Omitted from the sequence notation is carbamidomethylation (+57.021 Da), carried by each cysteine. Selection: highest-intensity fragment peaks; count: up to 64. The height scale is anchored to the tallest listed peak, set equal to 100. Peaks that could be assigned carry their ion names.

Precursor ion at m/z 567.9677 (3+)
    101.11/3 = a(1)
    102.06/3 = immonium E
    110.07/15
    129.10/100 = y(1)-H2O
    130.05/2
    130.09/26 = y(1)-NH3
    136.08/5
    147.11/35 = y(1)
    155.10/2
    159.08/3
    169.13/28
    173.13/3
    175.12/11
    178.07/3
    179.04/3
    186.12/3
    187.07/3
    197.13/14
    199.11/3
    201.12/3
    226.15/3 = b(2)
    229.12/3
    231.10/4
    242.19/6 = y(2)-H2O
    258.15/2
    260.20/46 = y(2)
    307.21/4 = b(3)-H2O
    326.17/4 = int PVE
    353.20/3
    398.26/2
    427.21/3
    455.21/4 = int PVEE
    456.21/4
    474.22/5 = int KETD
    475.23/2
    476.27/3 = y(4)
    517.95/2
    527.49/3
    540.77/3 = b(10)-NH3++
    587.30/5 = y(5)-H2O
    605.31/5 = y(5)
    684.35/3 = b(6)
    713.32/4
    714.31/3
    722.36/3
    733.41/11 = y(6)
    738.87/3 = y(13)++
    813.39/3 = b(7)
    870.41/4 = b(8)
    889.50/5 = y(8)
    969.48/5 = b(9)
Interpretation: KPVEETEGVKETDLK (very strong)
Modifications: none | Error: -1.2 ppm | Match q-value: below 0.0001 | Neutral mass: 1700.881 Da | Residues the ladder does not order: K1-P2, V3-T6, T12-D13

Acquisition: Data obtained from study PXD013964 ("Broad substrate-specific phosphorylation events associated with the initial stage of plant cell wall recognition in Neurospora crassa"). Derived from Neurospora crassa. Sample details: strain: FGSC 2489; genotype: wild type; medium: Vogel's salts, pre-grown on 2% sucrose; treatment: D-galacturonic acid + L-rhamnose; dose: 1 mM each; time: 2 minute. Proteins were cut into peptides with trypsin. What were the spectra measured on? Q Exactive.